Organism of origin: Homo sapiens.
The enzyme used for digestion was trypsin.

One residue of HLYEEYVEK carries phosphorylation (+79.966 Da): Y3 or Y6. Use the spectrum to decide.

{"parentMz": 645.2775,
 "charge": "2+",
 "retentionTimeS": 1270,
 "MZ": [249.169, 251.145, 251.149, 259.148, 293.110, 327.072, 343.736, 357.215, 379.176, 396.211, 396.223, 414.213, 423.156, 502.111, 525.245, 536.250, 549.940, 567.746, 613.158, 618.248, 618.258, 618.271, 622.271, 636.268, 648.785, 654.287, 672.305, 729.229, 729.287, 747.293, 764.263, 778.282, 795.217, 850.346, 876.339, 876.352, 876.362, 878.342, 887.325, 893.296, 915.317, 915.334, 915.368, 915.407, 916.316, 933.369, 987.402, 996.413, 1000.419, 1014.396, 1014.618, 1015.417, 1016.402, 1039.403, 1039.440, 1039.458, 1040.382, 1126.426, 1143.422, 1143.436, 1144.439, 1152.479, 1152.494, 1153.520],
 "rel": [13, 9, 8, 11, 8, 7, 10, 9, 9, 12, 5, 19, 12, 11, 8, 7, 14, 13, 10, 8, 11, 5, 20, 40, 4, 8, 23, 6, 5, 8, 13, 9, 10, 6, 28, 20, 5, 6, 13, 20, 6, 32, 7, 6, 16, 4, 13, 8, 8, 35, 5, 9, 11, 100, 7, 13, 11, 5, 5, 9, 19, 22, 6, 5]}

What is seen for b3 at 414.213, b5 at 672.305 and y6 at 876.339 fits Y6 and does not fit Y3. HLYEEY[Phospho]VEK, with Y6 as the site.

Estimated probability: 99%
Peak labels: b2 at 251.149 | YE internal at 293.110 | y3-H2O at 357.215 | b3-H2O at 396.211 | b3 at 414.213 | b4-H2O at 525.245 | y8-H2O++ at 567.746 | y4 at 618.258 | p-H2O++ at 636.268 | b5-H2O at 654.287 | b5 at 672.305 | y5-H2O at 729.287 | y5 at 747.293 | y6 at 876.339 | b6 at 915.334 | b7 at 1014.396 | y7 at 1039.403 | b8 at 1143.436 | y8 at 1152.479